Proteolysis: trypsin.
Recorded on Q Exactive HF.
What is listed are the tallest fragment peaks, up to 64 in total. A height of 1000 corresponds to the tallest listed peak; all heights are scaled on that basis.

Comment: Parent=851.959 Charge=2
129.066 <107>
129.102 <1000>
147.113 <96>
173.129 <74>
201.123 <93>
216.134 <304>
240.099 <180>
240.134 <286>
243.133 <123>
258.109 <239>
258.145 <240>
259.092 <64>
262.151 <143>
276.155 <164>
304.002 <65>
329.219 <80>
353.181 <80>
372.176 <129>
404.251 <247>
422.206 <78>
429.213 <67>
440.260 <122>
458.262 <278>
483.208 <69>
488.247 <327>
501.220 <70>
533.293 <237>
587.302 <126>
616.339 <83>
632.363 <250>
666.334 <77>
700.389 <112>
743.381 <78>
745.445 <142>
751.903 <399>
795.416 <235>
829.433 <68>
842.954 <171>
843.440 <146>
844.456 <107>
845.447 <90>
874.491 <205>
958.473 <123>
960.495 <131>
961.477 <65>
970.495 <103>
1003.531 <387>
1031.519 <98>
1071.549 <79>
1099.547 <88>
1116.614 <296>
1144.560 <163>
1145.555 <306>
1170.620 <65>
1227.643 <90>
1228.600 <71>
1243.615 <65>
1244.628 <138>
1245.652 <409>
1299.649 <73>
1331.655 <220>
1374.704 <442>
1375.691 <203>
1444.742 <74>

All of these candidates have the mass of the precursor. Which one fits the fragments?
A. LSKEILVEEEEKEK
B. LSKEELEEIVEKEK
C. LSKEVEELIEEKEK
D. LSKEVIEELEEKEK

B, which is LSKEELEEIVEKEK.

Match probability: 99%
Peak annotations: y1-H2O (129.102), y1 (147.113), a2 (173.129), b2 (201.123), internal SK (216.134), internal EL (243.133), y2-H2O (258.145), internal EE (259.092), y2 (276.155), b3 (329.219), internal EEL (372.176), y3 (404.251), b4 (458.262), internal EELE (501.220), y4 (533.293), b5 (587.302), y5 (632.363), b6 (700.389), y12-NH3^2 (743.381), y6 (745.445), y12^2 (751.903), y13^2 (795.416), b7 (829.433), prec-H2O^2 (842.954), prec-NH3^2 (843.440), y7 (874.491), b8 (958.473), y8 (1003.531), b9 (1071.549), y9 (1116.614), b10 (1170.620), y10-H2O (1227.643), y10 (1245.652), b11 (1299.649), y11 (1374.704)